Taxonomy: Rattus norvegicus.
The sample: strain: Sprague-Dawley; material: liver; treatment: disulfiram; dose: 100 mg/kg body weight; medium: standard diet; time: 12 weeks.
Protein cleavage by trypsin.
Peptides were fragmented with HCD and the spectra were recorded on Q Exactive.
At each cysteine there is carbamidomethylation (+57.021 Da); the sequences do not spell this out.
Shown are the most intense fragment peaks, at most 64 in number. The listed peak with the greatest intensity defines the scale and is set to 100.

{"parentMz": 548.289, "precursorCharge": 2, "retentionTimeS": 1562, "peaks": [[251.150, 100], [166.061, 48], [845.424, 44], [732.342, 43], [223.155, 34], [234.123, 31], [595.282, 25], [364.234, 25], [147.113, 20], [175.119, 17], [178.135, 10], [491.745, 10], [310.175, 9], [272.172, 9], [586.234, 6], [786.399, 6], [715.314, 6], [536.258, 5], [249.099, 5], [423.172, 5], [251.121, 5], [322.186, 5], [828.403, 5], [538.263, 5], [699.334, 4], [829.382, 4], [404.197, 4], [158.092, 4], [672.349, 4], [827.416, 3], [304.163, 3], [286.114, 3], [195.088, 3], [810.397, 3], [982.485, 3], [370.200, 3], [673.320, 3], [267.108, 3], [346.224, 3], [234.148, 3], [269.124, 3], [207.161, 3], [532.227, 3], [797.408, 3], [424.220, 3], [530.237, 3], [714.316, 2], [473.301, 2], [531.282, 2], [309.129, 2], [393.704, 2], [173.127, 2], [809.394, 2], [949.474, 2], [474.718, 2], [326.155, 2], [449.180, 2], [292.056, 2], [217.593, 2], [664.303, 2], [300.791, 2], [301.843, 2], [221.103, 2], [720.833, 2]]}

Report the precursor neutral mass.
The calculation (m/z − 1.00728) × 2 returns 1094.563 Da.

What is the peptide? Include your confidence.
IHLHGNNYK (99%)

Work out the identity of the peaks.
147.113,y1
195.088,int. HG
223.155,a2
251.150,b2
286.114,int. GNN
309.129,int. HGN
310.175,y2
346.224,b3-H2O
364.234,b3
393.704,b7^2+
423.172,int. HGNN
424.220,y3
449.180,int. GNNY
491.745,y8^2+
538.263,y4
595.282,y5
672.349,b6
715.314,y6-NH3
732.342,y6
786.399,b7
828.403,y7-NH3
845.424,y7
949.474,b8
982.485,y8

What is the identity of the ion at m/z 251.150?
It is b2 at m/z 251.150: the first 2 residues (IH), charge 1+.

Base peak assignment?
m/z 251.150 is b2: the first 2 residues (IH), charge 1+.